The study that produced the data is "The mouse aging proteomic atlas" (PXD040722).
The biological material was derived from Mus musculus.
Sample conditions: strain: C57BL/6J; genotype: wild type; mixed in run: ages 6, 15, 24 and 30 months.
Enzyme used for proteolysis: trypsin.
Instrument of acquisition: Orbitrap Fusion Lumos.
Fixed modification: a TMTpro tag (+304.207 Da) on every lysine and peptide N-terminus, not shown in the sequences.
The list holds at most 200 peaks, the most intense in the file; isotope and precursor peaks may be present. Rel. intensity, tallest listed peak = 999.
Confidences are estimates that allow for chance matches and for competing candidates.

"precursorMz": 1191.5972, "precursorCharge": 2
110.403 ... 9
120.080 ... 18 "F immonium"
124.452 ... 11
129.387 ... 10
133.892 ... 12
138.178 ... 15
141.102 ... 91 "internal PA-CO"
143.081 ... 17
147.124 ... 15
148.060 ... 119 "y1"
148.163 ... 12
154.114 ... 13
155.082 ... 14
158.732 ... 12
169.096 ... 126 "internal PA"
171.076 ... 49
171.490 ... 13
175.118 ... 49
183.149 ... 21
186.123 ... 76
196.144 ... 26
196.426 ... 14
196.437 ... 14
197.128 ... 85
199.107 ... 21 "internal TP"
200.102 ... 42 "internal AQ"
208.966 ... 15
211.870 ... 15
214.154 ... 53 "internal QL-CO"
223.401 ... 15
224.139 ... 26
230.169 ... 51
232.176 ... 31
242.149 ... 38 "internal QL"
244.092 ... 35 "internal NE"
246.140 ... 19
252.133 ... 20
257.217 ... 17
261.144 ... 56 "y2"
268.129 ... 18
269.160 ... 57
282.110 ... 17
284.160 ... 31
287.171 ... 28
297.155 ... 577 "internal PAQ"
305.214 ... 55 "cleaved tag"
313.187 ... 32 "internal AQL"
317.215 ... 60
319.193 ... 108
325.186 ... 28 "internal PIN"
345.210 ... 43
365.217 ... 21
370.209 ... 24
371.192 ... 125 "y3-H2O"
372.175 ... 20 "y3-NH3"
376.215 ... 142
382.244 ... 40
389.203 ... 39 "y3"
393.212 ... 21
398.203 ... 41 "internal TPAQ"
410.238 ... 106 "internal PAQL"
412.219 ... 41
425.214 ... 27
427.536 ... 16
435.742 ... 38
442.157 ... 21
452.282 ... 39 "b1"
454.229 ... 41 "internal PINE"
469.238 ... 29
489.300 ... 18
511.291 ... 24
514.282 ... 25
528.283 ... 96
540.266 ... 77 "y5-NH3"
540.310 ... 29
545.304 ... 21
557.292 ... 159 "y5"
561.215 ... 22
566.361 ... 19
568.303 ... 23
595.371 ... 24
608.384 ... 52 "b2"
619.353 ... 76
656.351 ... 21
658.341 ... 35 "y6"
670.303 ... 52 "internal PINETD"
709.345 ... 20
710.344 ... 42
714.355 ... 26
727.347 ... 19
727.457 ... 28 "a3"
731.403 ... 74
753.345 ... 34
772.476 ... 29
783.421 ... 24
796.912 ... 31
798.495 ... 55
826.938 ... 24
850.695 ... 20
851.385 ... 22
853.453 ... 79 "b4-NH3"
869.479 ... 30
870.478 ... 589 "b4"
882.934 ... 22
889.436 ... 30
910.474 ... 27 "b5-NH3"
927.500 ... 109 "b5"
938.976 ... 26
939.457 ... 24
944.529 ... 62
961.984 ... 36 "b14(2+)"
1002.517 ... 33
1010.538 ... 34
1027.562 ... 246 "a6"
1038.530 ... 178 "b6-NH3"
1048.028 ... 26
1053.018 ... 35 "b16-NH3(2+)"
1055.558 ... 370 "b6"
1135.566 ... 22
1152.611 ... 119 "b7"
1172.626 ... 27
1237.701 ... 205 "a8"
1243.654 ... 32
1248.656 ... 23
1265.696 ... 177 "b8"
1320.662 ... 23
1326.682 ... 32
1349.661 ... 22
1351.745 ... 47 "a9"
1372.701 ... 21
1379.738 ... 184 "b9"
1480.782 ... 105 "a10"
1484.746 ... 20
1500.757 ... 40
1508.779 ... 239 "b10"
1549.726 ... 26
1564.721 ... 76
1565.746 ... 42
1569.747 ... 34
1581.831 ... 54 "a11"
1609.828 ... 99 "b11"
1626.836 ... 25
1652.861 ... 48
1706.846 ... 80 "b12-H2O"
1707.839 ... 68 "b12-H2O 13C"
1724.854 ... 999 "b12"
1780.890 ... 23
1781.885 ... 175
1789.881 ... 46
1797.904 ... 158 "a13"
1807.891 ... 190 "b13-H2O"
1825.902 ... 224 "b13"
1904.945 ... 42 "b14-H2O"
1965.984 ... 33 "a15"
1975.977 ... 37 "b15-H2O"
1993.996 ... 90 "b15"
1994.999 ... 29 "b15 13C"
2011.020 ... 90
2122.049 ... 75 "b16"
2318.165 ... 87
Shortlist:
* FRFDGQPINETDTPAQLE (99%)
Chemical formula: C99[13C]7H161N25[15N]2O35
Precursor mass error: -1.1 ppm
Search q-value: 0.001
Cleavage: one end was not made by the enzyme